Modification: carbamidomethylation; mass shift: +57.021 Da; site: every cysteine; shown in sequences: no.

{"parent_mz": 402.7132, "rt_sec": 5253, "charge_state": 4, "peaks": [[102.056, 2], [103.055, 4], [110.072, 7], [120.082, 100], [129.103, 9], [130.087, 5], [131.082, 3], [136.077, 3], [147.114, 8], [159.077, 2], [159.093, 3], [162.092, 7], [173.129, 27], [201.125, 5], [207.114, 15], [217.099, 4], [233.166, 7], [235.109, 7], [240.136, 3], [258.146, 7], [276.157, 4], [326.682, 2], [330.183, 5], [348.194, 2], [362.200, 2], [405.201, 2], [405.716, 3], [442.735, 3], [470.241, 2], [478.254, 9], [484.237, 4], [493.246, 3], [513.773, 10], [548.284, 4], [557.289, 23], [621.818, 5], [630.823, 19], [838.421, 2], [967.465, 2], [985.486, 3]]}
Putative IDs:
* FSLFSAAVRESHEK (confidence 99%)
Molecular formula: C72H110N20O22
Calculated monoisotopic mass: 1606.8104 Da
Precursor error: +8.3 ppm
Bonds covered: 9 of 13
Source protein: Mitochondrial potassium channel (CCDC51, Q96ER9)
Species: Homo sapiens
Peaks accounted for: 120.082 [imm. F], 173.129 [internal SL-CO], 557.289 [y10²⁺], 630.823 [y11²⁺], 207.114 [y3²⁺], 513.773 [y9²⁺], 478.254 [y8²⁺], 129.103 [y1-H2O], 147.114 [y1], 235.109 [b2], 110.072 [imm. H], 258.146 [y2-H2O], 130.087 [y1-NH3], 201.125 [internal SL], 621.818 [y11-H2O²⁺], 330.183 [b3-H2O], 217.099 [b2-H2O], 276.157 [y2], 548.284 [y10-H2O²⁺], 131.082 [internal SA-CO], 442.735 [y7²⁺], 102.056 [imm. E], 159.077 [internal SA], 348.194 [b3]

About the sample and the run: The sample under study is from Homo sapiens. Digestion protease: trypsin. Acquired with HCD fragmentation.